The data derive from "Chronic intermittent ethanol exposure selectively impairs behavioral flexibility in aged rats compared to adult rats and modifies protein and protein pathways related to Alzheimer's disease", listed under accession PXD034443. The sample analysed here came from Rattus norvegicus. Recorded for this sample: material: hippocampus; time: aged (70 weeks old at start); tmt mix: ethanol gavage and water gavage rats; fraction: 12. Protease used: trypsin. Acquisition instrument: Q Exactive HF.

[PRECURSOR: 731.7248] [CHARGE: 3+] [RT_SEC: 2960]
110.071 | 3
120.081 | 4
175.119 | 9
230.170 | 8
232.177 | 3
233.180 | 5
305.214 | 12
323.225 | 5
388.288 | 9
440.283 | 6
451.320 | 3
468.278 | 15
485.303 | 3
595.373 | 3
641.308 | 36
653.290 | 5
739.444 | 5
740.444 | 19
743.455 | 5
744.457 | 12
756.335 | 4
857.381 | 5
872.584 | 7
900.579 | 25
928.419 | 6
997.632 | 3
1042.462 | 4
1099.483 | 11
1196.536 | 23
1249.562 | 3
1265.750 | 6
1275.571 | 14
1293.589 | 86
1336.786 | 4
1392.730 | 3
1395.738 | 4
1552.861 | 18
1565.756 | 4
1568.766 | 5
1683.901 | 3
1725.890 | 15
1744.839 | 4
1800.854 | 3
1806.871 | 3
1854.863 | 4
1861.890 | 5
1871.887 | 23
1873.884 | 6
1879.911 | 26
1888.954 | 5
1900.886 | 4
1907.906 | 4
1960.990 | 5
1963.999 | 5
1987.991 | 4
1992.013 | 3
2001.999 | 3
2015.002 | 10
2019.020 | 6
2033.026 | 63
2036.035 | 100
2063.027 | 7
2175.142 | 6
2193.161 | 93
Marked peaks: 175.119: y1, 641.308: y5, 756.335: y6, 857.381: y7, 928.419: y8, 1042.462: y9, 1099.483: y10, 1196.536: y11, 1293.589: y12, 1725.890: y13, 468.278: b1, 900.579: b2, 997.632: b3, 1265.750: b6, 1336.786: b7, 1552.861: b9, 1683.901: b10, 1275.571: y12-H2O, 440.283: a1, 872.584: a2, 2193.161: parent, 120.081: immonium F, 305.214: tag ion
Peptide call: (+304.21)-YK(+304.21)PPGNATDMSTFR
Reliability: 99%
Chemical formula: C85[13C]14H155N21[15N]4O28S
Precursor error: -0.9 ppm
Intensity explained: 50%
Backbone bonds with an ion: 11 of 13
Organism: Rattus norvegicus
Measured neutral mass: 2192.153 Da
Stretches of unproven order: S11-F13